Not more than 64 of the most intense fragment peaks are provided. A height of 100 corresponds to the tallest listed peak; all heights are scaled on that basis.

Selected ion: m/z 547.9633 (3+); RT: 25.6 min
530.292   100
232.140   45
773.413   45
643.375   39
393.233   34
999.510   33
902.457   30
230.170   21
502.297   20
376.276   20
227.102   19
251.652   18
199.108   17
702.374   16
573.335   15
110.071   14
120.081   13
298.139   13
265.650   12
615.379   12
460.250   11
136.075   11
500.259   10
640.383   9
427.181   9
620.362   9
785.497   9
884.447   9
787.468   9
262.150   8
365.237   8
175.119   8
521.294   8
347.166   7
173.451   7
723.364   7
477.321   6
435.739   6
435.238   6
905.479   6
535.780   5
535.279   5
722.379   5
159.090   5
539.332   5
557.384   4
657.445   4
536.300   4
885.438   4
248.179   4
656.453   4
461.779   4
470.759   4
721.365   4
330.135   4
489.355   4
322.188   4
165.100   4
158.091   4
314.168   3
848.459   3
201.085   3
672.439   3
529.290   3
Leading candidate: (+229.16)-YHLPEAELLN(+0.98)GR
Estimated confidence: high
Modifications: a TMT 6/10/11-plex tag on the N-terminus and deamidation on N10 | Error: -2.7 ppm | Intensity explained: 76% | Cleavages seen: 11 of 11 | Order not shown by the fragments: none
Peak assignments:
530.292   100 b2
232.140   45 y2
773.413   45 y7
643.375   39 b3
393.233   34 b1
999.510   33 y9
902.457   30 y8
230.170   21 tag ion
502.297   20 a2
376.276   20 n/a
227.102   19 internal-PE
251.652   18 n/a
199.108   17 internal-PE-CO
702.374   16 y6
573.335   15 y5
110.071   14 Imm-H
120.081   13 n/a
298.139   13 internal-PEA
265.650   12 b2++
615.379   12 a3
460.250   11 y4
136.075   11 Imm-Y
500.259   10 y9++
640.383   9 n/a
427.181   9 internal-PEAE
620.362   9 n/a
785.497   9 n/a
884.447   9 y8-H2O
787.468   9 n/a
262.150   8 n/a
365.237   8 a1
175.119   8 y1
521.294   8 n/a
347.166   7 y3
173.451   7 n/a
723.364   7 n/a
477.321   6 n/a
435.739   6 b5++ iso1
435.238   6 b5++
905.479   6 n/a
535.780   5 b7++ iso1
535.279   5 b7++
722.379   5 n/a
159.090   5 n/a
539.332   5 n/a
557.384   4 n/a
657.445   4 n/a
536.300   4 n/a
885.438   4 y8-NH3
248.179   4 n/a
656.453   4 n/a
461.779   4 n/a
470.759   4 b6++
721.365   4 n/a
330.135   4 n/a
489.355   4 n/a
322.188   4 b3++
165.100   4 n/a
158.091   4 y1-NH3
314.168   3 internal-AEL
848.459   3 n/a
201.085   3 internal-EA
672.439   3 n/a
529.290   3 n/a

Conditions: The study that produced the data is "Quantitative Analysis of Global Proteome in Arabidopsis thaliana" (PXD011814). Source species: Arabidopsis thaliana. Proteolytic enzyme: trypsin. How were the spectra acquired? On Q Exactive, using HCD.